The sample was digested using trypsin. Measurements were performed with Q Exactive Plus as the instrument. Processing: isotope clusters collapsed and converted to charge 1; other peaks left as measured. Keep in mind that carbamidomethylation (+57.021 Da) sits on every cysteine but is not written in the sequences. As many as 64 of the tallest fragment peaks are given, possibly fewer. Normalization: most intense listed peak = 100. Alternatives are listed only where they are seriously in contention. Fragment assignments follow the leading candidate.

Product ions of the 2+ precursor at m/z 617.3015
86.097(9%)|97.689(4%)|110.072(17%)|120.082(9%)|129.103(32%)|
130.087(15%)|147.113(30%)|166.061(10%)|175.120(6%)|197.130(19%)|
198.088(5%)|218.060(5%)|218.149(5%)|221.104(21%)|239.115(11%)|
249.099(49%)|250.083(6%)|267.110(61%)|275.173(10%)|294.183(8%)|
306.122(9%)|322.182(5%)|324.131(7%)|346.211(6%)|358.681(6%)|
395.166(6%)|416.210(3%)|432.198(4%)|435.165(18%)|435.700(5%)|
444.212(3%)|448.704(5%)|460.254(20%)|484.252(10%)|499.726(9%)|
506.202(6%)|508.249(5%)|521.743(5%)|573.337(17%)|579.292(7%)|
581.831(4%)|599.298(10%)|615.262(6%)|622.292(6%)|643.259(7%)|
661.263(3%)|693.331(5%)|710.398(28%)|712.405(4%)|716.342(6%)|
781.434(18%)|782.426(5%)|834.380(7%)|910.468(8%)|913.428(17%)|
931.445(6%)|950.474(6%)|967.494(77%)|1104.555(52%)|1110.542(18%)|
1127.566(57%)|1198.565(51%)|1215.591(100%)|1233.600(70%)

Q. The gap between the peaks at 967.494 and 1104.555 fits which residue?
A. Measured gap 137.061 versus residue mass 137.059: a match to histidine (H).

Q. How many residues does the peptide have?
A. It contains 12 residues.

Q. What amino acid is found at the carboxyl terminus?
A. Lysine, written K.

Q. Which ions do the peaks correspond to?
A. y1 147.113 | y2 218.149 | y3 275.173 | y4 346.211 | y5 460.254 | y6 573.337 | y7 710.398 | y8 781.434 | y9 910.468 | y10 967.494 | y10++ 484.252 | y11 1104.555 | b2 267.110 | b3 324.131 | b6 661.263 | y1-H2O 129.103 | y1-NH3 130.087 | y10-NH3 950.474 | b2-H2O 249.099 | b3-H2O 306.122 | b4-H2O 435.165 | b5-H2O 506.202 | b6-H2O 643.259 | b8-H2O++ 435.700 | b10-H2O++ 499.726 | a2 239.115 | parent 1233.600 | int(HGEA) 395.166 | immonium L/I 86.097 | immonium H 110.072

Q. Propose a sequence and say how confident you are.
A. EHGEAHLNAGAK, 99%